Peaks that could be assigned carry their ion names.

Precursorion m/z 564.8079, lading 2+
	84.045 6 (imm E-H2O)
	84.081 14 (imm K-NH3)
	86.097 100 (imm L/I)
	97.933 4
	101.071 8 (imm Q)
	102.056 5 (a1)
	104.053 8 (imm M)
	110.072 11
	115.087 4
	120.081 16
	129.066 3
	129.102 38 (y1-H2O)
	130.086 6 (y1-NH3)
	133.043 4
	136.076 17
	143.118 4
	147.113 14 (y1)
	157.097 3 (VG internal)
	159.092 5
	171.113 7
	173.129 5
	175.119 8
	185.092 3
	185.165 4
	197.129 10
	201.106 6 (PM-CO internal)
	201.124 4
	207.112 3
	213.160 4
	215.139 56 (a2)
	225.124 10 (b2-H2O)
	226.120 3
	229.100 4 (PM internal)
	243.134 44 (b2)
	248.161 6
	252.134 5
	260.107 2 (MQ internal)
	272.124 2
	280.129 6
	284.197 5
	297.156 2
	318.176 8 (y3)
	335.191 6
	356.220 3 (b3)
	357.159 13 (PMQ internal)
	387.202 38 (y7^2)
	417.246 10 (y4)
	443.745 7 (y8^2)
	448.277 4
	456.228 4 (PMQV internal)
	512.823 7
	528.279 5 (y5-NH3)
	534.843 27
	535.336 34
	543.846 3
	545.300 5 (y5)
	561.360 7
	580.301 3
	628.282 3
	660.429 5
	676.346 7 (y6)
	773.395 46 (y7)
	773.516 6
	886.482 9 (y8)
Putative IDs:
* EILPMQVGNK, confident
Mods: none; Precursor error: +0.3 ppm; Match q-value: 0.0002; Species: Nematostella vectensis; Precursor neutral mass: 1127.601 Da

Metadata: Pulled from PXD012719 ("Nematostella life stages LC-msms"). Sample organism: Nematostella vectensis. Digested with trypsin. The instrument in this experiment was Q Exactive; ions were fragmented by HCD.